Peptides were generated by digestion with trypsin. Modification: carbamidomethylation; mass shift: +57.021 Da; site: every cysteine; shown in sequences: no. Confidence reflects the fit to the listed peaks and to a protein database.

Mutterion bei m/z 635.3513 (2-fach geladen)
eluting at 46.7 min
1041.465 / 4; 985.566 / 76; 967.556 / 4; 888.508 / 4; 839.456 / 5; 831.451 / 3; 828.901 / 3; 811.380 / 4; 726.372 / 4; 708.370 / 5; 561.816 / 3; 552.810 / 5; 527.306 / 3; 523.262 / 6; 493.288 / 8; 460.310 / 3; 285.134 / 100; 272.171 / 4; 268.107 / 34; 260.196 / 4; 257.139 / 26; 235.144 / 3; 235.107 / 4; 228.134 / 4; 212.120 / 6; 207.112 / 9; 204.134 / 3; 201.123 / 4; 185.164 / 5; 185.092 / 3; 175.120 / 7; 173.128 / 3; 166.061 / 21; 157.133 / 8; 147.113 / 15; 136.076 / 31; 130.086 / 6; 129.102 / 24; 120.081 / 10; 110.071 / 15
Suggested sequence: FHPSVNQSIIK, 99%
PTMs: none; Chemical formula: C58H92N16O16; Theoretical neutral mass: 1268.6877 Da; Cleavages seen: 6 of 10; Residues the ladder does not order: S4-Q7, S8-I9
Peak annotations: y_1 at 147.113 | y_2 at 260.196 | y_4 at 460.310 | y_8 at 888.508 | y_9 at 985.566 | y_9(2+) at 493.288 | y_10(2+) at 561.816 | b_2 at 285.134 | y_1-18 at 129.102 | y_1-17 at 130.086 | y_9-18 at 967.556 | y_10-18(2+) at 552.810 | a_2 at 257.139 | SI-28 internal at 173.128 | PS internal at 185.092 | SI internal at 201.123 | immonium H at 110.071 | immonium F at 120.081